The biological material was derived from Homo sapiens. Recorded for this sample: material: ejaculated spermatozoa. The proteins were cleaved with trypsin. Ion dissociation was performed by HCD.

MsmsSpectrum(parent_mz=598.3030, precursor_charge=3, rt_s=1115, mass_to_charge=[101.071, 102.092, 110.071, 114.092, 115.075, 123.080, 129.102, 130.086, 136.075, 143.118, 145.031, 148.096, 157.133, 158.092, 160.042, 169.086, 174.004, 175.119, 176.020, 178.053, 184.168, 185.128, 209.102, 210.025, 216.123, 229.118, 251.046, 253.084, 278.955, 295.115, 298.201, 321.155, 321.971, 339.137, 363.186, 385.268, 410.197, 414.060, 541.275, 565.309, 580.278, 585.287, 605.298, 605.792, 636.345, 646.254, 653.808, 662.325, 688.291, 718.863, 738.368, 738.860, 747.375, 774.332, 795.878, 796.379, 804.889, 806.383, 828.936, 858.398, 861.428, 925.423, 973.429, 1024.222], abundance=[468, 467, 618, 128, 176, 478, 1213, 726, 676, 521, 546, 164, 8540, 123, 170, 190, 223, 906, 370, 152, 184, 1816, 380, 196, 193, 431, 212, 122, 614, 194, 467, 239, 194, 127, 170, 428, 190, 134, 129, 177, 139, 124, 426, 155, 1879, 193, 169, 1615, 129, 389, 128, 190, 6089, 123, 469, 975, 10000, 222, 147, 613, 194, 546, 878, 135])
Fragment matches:
101.071	imm Q
136.075	imm Y
157.133	a2
158.092	y1-17
175.119	y1
185.128	b2
229.118	internal-ID
321.155	y2-17
541.275	y9(2+)
565.309	y4
605.298	y10(2+)
605.792	b12-18(2+)
636.345	y5
653.808	y11-17(2+)
662.325	y11(2+)
718.863	y12(2+)
738.368	y13-18(2+)
738.860	y13-17(2+)
747.375	y13(2+)
795.878	y14-18(2+)
796.379	y14-17(2+)
804.889	y14(2+)
861.428	y15(2+)
Top candidate: AIDGINQRSSDANLYR (confidence 0.99)
Molecular formula: C74H121N25O27
Theoretical neutral mass: 1791.8864 Da
Explained intensity: 73%
Cleavages seen: 10 of 15
Organism: Homo sapiens